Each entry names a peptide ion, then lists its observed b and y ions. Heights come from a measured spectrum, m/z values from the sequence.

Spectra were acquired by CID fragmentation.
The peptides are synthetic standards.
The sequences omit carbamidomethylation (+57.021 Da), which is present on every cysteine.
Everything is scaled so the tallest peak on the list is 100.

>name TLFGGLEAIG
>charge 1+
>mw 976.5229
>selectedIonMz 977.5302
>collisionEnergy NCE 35
(589.33 3) "b6"
(616.33 2) "y7"
(718.38 9) "b7"
(763.40 6) "y8"
(789.41 39) "b8"
(902.50 100) "b9"

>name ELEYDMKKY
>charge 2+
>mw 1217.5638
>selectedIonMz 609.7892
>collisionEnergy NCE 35
(182.08 17) "y1"
(243.13 23) "b2"
(310.18 54) "y2"
(342.67 2) "y5^2"
(372.18 25) "b3"
(424.20 43) "y6^2"
(438.27 29) "y3"
(455.20 2) "b7^2"
(488.73 72) "y7^2"
(519.25 100) "b8^2"
(535.24 8) "b4"
(545.27 68) "y8^2"
(569.31 93) "y4"
(650.27 15) "b5"
(684.34 55) "y5"
(781.31 20) "b6"
(847.40 93) "y6"
(909.40 13) "b7"
(976.44 84) "y7"
(1037.50 36) "b8"
(1089.53 3) "y8"

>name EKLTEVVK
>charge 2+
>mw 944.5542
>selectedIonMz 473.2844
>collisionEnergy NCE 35
(147.11 10) "y1"
(246.18 8) "y2"
(258.14 5) "b2"
(345.25 17) "y3"
(371.23 9) "b3"
(400.23 2) "b7^2"
(408.76 38) "y7^2"
(575.34 43) "y5"
(601.32 4) "b5"
(688.42 100) "y6"
(700.39 2) "b6"
(799.46 9) "b7"
(816.52 10) "y7"

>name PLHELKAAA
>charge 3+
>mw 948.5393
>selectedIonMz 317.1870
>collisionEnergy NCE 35
(161.09 8) "y2"
(174.61 11) "b3^2"
(211.14 2) "b2"
(232.13 1) "y3"
(237.16 18) "y5^2"
(239.13 100) "b4^2"
(295.67 7) "b5^2"
(301.68 20) "y6^2"
(348.20 22) "b3"
(360.22 15) "y4"
(370.21 4) "y7^2"
(395.23 5) "b7^2"
(426.75 47) "y8^2"
(430.75 27) "b8^2"
(473.31 12) "y5"
(477.25 8) "b4"
(590.33 4) "b5"
(602.35 6) "y6"

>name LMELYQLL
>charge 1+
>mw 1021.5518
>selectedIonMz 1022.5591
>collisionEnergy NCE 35
(374.17 7) "b3"
(487.26 9) "b4"
(536.31 5) "y4"
(650.32 14) "b5"
(778.43 11) "y6"
(891.46 100) "b7"

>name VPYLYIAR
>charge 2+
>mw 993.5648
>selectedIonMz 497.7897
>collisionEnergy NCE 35
(197.13 4) "b2"
(246.16 2) "y2"
(261.66 4) "y4^2"
(359.24 5) "y3"
(360.19 4) "b3"
(399.73 4) "y6^2"
(448.26 100) "y7^2"
(473.28 4) "b4"
(522.30 24) "y4"
(635.39 17) "y5"
(636.34 6) "b5"
(798.45 24) "y6"
(895.50 6) "y7"

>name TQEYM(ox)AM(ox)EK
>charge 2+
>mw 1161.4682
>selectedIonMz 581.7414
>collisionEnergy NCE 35
(230.11 6) "b2"
(276.16 12) "y2"
(359.16 17) "b3"
(402.67 3) "y6^2"
(423.19 17) "y3"
(467.19 8) "y7^2"
(494.23 44) "y4"
(522.22 16) "b4"
(531.22 3) "y8^2"
(641.26 44) "y5"
(669.25 14) "b5"
(740.29 17) "b6"
(804.33 100) "y6"
(887.33 8) "b7"
(933.37 27) "y7"
(1016.37 14) "b8"

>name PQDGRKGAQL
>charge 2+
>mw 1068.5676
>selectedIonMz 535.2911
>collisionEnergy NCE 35
(226.12 23) "b2"
(331.20 2) "y3"
(341.15 42) "b3"
(341.69 6) "b6^2"
(365.22 6) "y7^2"
(370.20 8) "b7^2"
(388.22 5) "y4"
(422.74 5) "y8^2"
(469.74 100) "b9^2"
(486.76 15) "y9^2"
(554.27 14) "b5"
(672.42 3) "y6"
(682.36 6) "b6"
(729.44 65) "y7"
(739.38 3) "b7"
(810.42 15) "b8"
(844.46 86) "y8"
(972.52 6) "y9"

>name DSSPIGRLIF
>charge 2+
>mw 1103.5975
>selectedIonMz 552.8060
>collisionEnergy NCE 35
(166.09 13) "y1"
(203.07 1) "b2"
(279.17 9) "y2"
(290.10 3) "b3"
(359.73 1) "y6^2"
(392.25 2) "y3"
(408.26 55) "y7^2"
(413.72 8) "b8^2"
(451.78 29) "y8^2"
(470.27 100) "b9^2"
(495.29 1) "y9^2"
(500.24 9) "b5"
(605.38 12) "y5"
(713.36 5) "b7"
(718.46 2) "y6"
(815.51 20) "y7"
(826.44 21) "b8"
(902.55 3) "y8"
(939.53 64) "b9"

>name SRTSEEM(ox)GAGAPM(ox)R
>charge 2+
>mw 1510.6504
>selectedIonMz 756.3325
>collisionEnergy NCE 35
(244.14 8) "b2"
(338.17 16) "y7^2"
(345.19 2) "b3"
(419.21 29) "y3"
(432.22 8) "b4"
(483.20 12) "b9^2"
(490.24 8) "y4"
(511.71 4) "b10^2"
(547.27 12) "y5"
(561.26 80) "b5"
(584.24 2) "y11^2"
(595.76 4) "b12^2"
(618.30 8) "y6"
(634.77 6) "y12^2"
(675.32 41) "y7"
(690.31 100) "b6"
(712.82 12) "y13^2"
(822.36 49) "y8"
(837.34 14) "b7"
(894.36 8) "b8"
(951.40 69) "y9"
(965.40 18) "b9"
(1022.42 12) "b10"
(1080.44 4) "y10"
(1093.46 80) "b11"
(1167.48 10) "y11"
(1268.52 14) "y12"
(1337.55 10) "b13"

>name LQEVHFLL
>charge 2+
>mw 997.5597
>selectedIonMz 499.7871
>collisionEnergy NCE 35
(242.15 27) "b2"
(245.19 10) "y2"
(314.69 1) "y5^2"
(371.19 10) "b3"
(377.70 18) "b6^2"
(379.22 6) "y6^2"
(392.25 4) "y3"
(434.24 100) "b7^2"
(443.25 21) "y7^2"
(470.26 11) "b4"
(529.31 12) "y4"
(607.32 12) "b5"
(628.38 11) "y5"
(754.39 18) "b6"
(757.42 74) "y6"
(867.47 56) "b7"
(885.48 6) "y7"

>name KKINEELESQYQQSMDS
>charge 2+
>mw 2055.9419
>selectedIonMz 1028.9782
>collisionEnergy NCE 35
(370.28 2) "b3"
(567.21 5) "y5"
(600.32 2) "b10^2"
(613.37 3) "b5"
(695.27 5) "y6"
(742.41 8) "b6"
(745.88 3) "b12^2"
(809.91 20) "b13^2"
(853.42 15) "b14^2"
(855.49 18) "b7"
(858.33 9) "y7"
(918.94 23) "b15^2"
(964.93 8) "y16^2"
(976.46 100) "b16^2"
(984.54 40) "b8"
(986.39 4) "y8"
(1071.57 10) "b9"
(1073.42 12) "y9"
(1199.63 22) "b10"
(1202.46 5) "y10"
(1315.55 5) "y11"
(1362.69 22) "b11"
(1444.59 2) "y12"
(1490.75 21) "b12"
(1618.81 4) "b13"
(1687.68 2) "y14"

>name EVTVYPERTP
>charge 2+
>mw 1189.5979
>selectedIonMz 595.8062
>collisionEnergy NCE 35
(217.12 3) "y2"
(229.12 5) "b2"
(300.16 3) "y5^2"
(330.17 6) "b3"
(373.22 11) "y3"
(381.69 8) "y6^2"
(429.23 21) "b4"
(431.23 3) "y7^2"
(481.75 18) "y8^2"
(487.75 7) "b8^2"
(502.26 15) "y4"
(531.28 20) "y9^2"
(538.27 59) "b9^2"
(599.31 3) "y5"
(689.35 2) "b6"
(762.38 100) "y6"
(818.39 4) "b7"
(861.45 8) "y7"
(962.49 15) "y8"
(974.49 3) "b8"
(1075.54 26) "b9"

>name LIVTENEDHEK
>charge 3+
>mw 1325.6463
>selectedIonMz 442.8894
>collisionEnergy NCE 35
(227.18 8) "b2"
(501.21 6) "y8^2"
(550.75 100) "y9^2"
(607.29 5) "y10^2"